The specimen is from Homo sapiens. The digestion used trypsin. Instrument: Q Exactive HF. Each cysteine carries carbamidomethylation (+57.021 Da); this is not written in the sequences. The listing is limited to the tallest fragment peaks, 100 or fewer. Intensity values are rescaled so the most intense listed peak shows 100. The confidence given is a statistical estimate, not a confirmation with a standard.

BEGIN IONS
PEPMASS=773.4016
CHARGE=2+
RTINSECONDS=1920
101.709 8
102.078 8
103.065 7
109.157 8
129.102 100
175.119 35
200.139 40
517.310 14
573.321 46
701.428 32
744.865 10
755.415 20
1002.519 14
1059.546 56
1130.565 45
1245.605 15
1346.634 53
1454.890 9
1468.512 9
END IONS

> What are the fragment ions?
1059.546 [y10], 200.139 [b2], 175.119 [y1], 701.428 [y6], 1245.605 [y12], 1002.519 [y9], 517.310 [y4]

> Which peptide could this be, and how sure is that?
AKTDAGGEDAILQTR (confidence 90%)

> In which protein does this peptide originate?
Ubiquitin-like-conjugating enzyme ATG3 (ATG3, Q9NT62), residues 184 to 198.

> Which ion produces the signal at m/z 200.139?
m/z 200.139 corresponds to b2, i.e. the first 2 residues (AK), charge 1+.

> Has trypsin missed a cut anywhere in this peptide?
n = 1; after K2.